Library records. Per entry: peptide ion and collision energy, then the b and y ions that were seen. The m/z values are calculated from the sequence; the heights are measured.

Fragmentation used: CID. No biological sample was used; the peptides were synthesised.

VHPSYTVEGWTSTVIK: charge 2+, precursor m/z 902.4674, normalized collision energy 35
```text
460.313 [1%] y4
547.345 [5%] y5
584.283 [1%] b5
648.393 [5%] y6
685.330 [2%] b6
784.399 [63%] b7
829.415 [2%] b15^2+
834.472 [4%] y7
852.933 [5%] y15^2+
891.493 [11%] y8
913.441 [4%] b8
970.463 [2%] b9
1020.536 [12%] y9
1119.604 [6%] y10
1156.542 [2%] b10
1220.652 [9%] y11
1257.590 [3%] b11
1383.715 [4%] y12
1470.747 [3%] y13
1544.738 [2%] b14
1567.800 [100%] y14
1657.822 [1%] b15
```

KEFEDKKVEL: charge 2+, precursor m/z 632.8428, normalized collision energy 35
```text
258.145 [3%] b2
261.145 [3%] y2
360.213 [2%] y3
405.213 [3%] b3
453.240 [5%] b7^2+
488.308 [13%] y4
502.774 [25%] b8^2+
504.274 [9%] y8^2+
534.256 [6%] b4
567.295 [100%] b9^2+
568.795 [26%] y9^2+
616.403 [31%] y5
649.283 [25%] b5
731.430 [11%] y6
777.378 [18%] b6
860.472 [5%] y7
905.473 [15%] b7
1004.541 [21%] b8
1007.541 [25%] y8
1136.583 [13%] y9
```

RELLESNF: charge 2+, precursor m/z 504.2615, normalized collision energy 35
```text
166.086 [13%] y1
280.129 [8%] y2
286.151 [2%] b2
321.184 [3%] b5^2+
364.701 [2%] b6^2+
367.161 [25%] y3
399.235 [8%] b3
421.722 [17%] b7^2+
496.204 [100%] y4
512.319 [23%] b4
609.288 [5%] y5
641.362 [54%] b5
722.372 [2%] y6
728.394 [14%] b6
842.437 [41%] b7
```

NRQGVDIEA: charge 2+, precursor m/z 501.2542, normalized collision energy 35
```text
219.098 [8%] y2
228.619 [2%] b4^2+
271.151 [3%] b2
332.182 [3%] y3
392.209 [10%] b7^2+
399.210 [2%] b3
447.209 [15%] y4
456.231 [1%] b4
456.730 [100%] b8^2+
555.300 [16%] b5
670.327 [7%] b6
731.357 [2%] y7
783.411 [29%] b7
```

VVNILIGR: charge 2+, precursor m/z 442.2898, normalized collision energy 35
```text
175.119 [6%] y1
199.144 [29%] b2
232.140 [21%] y2
313.187 [17%] b3
343.221 [8%] y6^2+
345.224 [41%] y3
392.756 [2%] y7^2+
426.271 [41%] b4
458.309 [61%] y4
539.355 [28%] b5
571.393 [16%] y5
652.439 [17%] b6
685.436 [100%] y6
709.461 [3%] b7
784.504 [2%] y7
```

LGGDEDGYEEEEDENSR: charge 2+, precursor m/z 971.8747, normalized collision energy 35
```text
343.161 [5%] b4
376.194 [9%] y3
472.204 [5%] b5
505.237 [22%] y4
587.231 [17%] b6
620.263 [40%] y5
644.252 [3%] b7
678.763 [1%] y11^2+
749.306 [44%] y6
800.798 [3%] y13^2+
807.316 [17%] b8
878.349 [71%] y7
886.822 [13%] y15^2+
915.333 [9%] y16^2+
936.358 [22%] b9
1007.391 [69%] y8
1065.401 [17%] b10
1136.434 [100%] y9
1194.443 [14%] b11
1299.497 [31%] y10
1323.486 [16%] b12
1356.519 [88%] y11
1438.513 [21%] b13
1471.546 [36%] y12
1567.555 [7%] b14
1600.588 [16%] y13
1681.598 [6%] b15
1768.630 [2%] b16
1772.637 [1%] y15
1829.658 [1%] y16
```

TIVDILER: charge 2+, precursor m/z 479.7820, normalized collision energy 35
```text
175.119 [1%] y1
215.139 [32%] b2
304.162 [5%] y2
314.207 [7%] b3
372.716 [3%] y6^2+
417.246 [9%] y3
429.234 [3%] b4
530.330 [4%] y4
542.318 [4%] b5
645.357 [19%] y5
655.403 [3%] b6
744.425 [100%] y6
784.445 [1%] b7
```

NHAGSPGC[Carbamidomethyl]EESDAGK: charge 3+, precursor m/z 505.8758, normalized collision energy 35
```text
204.134 [10%] y2
239.119 [1%] y5^2+
252.109 [1%] b2
275.171 [9%] y3
282.630 [6%] b6^2+
303.640 [5%] y6^2+
311.141 [14%] b7^2+
323.146 [2%] b3
368.161 [22%] y7^2+
380.168 [4%] b4
390.198 [14%] y4
391.156 [84%] b8^2+
448.177 [40%] y8^2+
455.677 [100%] b9^2+
467.200 [52%] b5
476.687 [18%] y9^2+
477.230 [52%] y5
520.199 [60%] b10^2+
525.214 [46%] y10^2+
564.253 [18%] b6
568.730 [8%] y11^2+
597.241 [4%] y12^2+
606.273 [66%] y6
621.274 [49%] b7
632.759 [9%] y13^2+
656.747 [30%] b13^2+
685.257 [10%] b14^2+
701.289 [4%] y14^2+
735.316 [75%] y7
781.305 [19%] b8
895.346 [6%] y8
910.347 [4%] b9
952.368 [2%] y9
```

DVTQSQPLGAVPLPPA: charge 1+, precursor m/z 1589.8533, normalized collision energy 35
```text
494.297 [2%] y5
593.366 [5%] y6
659.299 [2%] b6
721.424 [2%] y8
869.436 [6%] b8
926.458 [2%] b9
931.561 [20%] y10
997.495 [14%] b10
1059.620 [3%] y11
1096.563 [100%] b11
1146.652 [2%] y12
1193.616 [2%] b12
1306.700 [83%] b13
1375.758 [2%] y14
1403.753 [3%] b14
1500.806 [2%] b15
```

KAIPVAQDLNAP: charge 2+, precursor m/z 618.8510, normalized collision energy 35
```text
187.108 [2%] y2
301.151 [1%] y3
313.223 [19%] b3
410.276 [1%] b4
414.235 [4%] y4
509.345 [8%] b5
525.801 [4%] b10^2+
529.262 [4%] y5
561.319 [100%] b11^2+
580.382 [5%] b6
657.320 [3%] y6
708.440 [8%] b7
728.357 [4%] y7
823.467 [2%] b8
924.479 [33%] y9
936.551 [5%] b9
1050.594 [12%] b10
1121.631 [52%] b11
```

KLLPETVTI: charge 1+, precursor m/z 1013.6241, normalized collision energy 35
```text
355.270 [5%] b3
581.366 [8%] b5
659.361 [56%] y6
682.413 [12%] b6
772.445 [14%] y7
781.482 [100%] b7
882.529 [37%] b8
885.529 [2%] y8
```

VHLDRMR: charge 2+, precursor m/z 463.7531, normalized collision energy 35
```text
175.119 [35%] y1
233.126 [7%] b4^2+
237.135 [100%] b2
289.147 [5%] y4^2+
306.159 [55%] y2
311.177 [5%] b5^2+
345.689 [19%] y5^2+
350.219 [47%] b3
376.697 [14%] b6^2+
414.219 [73%] y6^2+
577.287 [18%] y4
621.347 [32%] b5
690.372 [35%] y5
752.387 [26%] b6
827.430 [1%] y6
```